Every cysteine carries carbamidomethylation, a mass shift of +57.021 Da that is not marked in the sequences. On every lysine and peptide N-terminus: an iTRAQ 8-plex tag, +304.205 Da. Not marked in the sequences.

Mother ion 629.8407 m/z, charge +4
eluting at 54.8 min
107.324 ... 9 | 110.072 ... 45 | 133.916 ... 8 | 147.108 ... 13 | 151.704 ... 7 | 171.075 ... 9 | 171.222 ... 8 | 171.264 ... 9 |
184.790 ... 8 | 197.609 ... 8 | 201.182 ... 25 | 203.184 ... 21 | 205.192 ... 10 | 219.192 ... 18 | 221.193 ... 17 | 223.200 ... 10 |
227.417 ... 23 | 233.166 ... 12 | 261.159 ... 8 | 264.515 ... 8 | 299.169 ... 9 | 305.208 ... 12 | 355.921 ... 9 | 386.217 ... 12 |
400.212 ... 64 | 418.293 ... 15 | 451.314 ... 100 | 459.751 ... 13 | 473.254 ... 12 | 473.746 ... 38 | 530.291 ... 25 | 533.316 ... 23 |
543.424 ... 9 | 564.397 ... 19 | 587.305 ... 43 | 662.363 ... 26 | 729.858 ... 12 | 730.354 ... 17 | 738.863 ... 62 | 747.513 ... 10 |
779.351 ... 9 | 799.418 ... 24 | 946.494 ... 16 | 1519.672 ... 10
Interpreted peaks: y1 (451.314) | y2 (564.397) | b1 (418.293) | b2 (533.316) | b3 (662.363) | b4 (799.418) | b4 2+ (400.212) | b5 (946.494) | b5 2+ (473.746) | b6 2+ (530.291) | b7 2+ (587.305) | b10 2+ (738.863) | b10-H2O 2+ (729.858) | b10-NH3 2+ (730.354) | int FL (261.159) | H immonium (110.072) | tag ion (305.208)
Best match: LN[Deamidated]EHFLNTSDFLDTIK (near certain, 99%)
Intensity explained: 64%; Bonds covered: 10 of 15; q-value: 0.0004; Source protein: Isocitrate dehydrogenase [NADP] (IDH2, A0A452DQC8); Protein's organism: Capra hircus; Neutral mass: 2515.334 Da; Order not fixed by the main ion series: T8-D10, F11-T14

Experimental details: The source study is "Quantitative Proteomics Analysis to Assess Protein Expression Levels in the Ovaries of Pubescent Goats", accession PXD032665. Sample source (organism): Capra hircus. Experimental condition: strain: Anhui white goat; material: ovary; itraq mix: prepubertal and pubertal ovaries. The digestion used trypsin. The peptides were measured on Q Exactive HF.